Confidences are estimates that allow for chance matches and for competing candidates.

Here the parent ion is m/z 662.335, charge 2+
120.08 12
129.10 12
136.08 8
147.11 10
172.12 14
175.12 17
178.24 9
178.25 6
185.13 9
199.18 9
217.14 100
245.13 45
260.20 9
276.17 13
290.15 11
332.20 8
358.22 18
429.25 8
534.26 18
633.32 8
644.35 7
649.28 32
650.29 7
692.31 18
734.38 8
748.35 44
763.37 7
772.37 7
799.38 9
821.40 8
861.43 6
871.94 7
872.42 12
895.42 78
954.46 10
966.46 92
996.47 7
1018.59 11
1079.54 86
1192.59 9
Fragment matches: y1 +R (175.12), y2 +T (276.17), y4 +EE (534.26), y5 +D (649.28), y6 +V (748.35), y7 +F (895.42), y8 +A (966.46), y9 +L (1079.54), b2 +MI (245.13), b3 +L (358.22), b4 +A (429.25), a2 (217.14), internal LA (185.13), internal LAF (332.20), immonium F (120.08)
Peptide: MILAFVDEETR, 99%
Modified residues: none; Elemental formula: C58H94N14O19S; Theoretical neutral mass: 1322.6540 Da; Intensity explained: 72%; Bonds covered: 8 of 10; Protein match: Calsequestrin (csq-1, Q20203); Position in protein: 279-289; Protein's organism: Caenorhabditis elegans

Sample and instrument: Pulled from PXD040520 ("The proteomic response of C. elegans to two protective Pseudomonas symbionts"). Species sampled: Caenorhabditis elegans. The sample: material: whole body; genotype: wild type; treatment: Pseudomonas lurida MYb11; time: 12 h post L4 (young adult); medium: peptone-free medium plates. Peptides were generated by digestion with trypsin. Note that the data were acquired on Orbitrap Fusion Lumos with HCD fragmentation.